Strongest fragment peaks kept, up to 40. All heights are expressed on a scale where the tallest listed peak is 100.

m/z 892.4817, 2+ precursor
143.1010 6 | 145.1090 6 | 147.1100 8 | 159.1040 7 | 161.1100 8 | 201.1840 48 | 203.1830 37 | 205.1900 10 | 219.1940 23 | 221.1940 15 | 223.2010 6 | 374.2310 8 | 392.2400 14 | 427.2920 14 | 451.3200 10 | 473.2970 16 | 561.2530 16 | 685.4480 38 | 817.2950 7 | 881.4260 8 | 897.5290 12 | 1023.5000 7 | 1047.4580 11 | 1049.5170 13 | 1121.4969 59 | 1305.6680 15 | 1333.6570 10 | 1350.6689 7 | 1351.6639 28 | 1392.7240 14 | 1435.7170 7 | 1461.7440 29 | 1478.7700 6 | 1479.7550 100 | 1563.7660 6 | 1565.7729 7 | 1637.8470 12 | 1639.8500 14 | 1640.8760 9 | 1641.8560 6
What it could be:
* (+304.21)-SSGTSYPDVLK(+304.21), carrying a sodium ion in place of a proton (+21.982 Da) at an undetermined site, tentative
Neutral mass: 1782.949 Da
Labelled peaks:
143.1010 6 none | 145.1090 6 none | 147.1100 8 none | 159.1040 7 none | 161.1100 8 none | 201.1840 48 none | 203.1830 37 none | 205.1900 10 none | 219.1940 23 none | 221.1940 15 none | 223.2010 6 none | 374.2310 8 none | 392.2400 14 b1 | 427.2920 14 none | 451.3200 10 y1 | 473.2970 16 none | 561.2530 16 none | 685.4480 38 none | 817.2950 7 none | 881.4260 8 none | 897.5290 12 y5 | 1023.5000 7 none | 1047.4580 11 none | 1049.5170 13 none | 1121.4969 59 b8 | 1305.6680 15 none | 1333.6570 10 b10 | 1350.6689 7 none | 1351.6639 28 none | 1392.7240 14 y10 | 1435.7170 7 none | 1461.7440 29 none | 1478.7700 6 none | 1479.7550 100 none | 1563.7660 6 none | 1565.7729 7 none | 1637.8470 12 none | 1639.8500 14 none | 1640.8760 9 none | 1641.8560 6 none

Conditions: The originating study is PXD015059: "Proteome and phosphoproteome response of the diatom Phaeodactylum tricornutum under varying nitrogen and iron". This sample is of Phaeodactylum tricornutum origin. Experimental condition: material: cells. Digestion of the proteins employed trypsin. Note that the instrument was LTQ Orbitrap Velos.